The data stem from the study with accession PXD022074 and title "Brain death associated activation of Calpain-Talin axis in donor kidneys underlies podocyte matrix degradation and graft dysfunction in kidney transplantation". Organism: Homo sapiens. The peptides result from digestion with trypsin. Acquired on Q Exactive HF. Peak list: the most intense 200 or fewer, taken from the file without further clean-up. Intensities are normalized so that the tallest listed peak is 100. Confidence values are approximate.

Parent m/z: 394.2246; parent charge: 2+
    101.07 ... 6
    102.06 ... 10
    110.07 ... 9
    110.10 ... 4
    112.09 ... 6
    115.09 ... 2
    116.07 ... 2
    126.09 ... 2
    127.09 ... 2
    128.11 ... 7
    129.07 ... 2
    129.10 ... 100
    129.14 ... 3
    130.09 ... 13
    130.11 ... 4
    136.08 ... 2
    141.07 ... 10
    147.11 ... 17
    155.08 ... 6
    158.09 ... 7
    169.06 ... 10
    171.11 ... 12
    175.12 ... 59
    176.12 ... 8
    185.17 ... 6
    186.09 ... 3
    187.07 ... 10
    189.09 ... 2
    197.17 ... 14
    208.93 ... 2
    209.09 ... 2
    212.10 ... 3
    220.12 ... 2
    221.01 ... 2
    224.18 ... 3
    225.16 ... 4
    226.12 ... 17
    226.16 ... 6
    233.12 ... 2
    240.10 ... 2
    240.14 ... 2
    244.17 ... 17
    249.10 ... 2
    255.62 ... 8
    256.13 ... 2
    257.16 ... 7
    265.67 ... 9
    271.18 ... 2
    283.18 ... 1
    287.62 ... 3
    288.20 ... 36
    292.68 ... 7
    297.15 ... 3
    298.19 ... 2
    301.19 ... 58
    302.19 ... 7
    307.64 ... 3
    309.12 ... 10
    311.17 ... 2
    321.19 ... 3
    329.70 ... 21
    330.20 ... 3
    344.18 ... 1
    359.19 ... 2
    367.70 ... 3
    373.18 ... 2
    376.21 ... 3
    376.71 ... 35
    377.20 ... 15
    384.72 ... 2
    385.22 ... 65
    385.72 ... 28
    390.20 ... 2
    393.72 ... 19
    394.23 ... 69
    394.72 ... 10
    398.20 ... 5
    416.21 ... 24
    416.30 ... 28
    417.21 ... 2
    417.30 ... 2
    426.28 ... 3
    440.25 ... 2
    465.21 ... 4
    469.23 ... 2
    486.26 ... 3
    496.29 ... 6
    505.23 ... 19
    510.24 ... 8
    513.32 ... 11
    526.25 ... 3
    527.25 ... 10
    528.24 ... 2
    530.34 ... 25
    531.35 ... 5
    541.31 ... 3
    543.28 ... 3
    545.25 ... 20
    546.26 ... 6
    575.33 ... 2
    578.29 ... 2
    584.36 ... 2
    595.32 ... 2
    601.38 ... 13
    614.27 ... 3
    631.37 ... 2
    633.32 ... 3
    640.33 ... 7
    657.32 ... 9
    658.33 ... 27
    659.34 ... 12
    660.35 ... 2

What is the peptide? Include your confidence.
* EGANKLR - very high, 99%

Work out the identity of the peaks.
int GA-CO = 101.07, a1 = 102.06, Imm-R-NH3 = 112.09, int GA = 129.07, y1-NH3 = 158.09, b2-H2O = 169.06, y1 = 175.12, y1 iso1 = 176.12, int AN = 186.09, b2 = 187.07, b3-H2O = 240.10, y4-NH3++ = 257.16, y4++ = 265.67, y2-NH3 = 271.18, y2 = 288.20, y5-NH3++ = 292.68, y6-NH3++ = 321.19, y6++ = 329.70, y6++ iso1 = 330.20, precursor-H2O++ = 385.22, precursor-H2O++ iso1 = 385.72, precursor++ = 394.23, y3 = 416.30, y3 iso1 = 417.30, y4-NH3 = 513.32, y4 = 530.34, y5-NH3 = 584.36, b6-H2O = 595.32, y5 = 601.38
Likely interfering peptide: KLEDGPK/2 at m/z 393.72, with y1 = 147.11, y2 = 244.17, y3 = 301.19, y4 = 416.21, b4 = 486.26, b5 = 543.28, y5 = 545.25, b6 = 640.33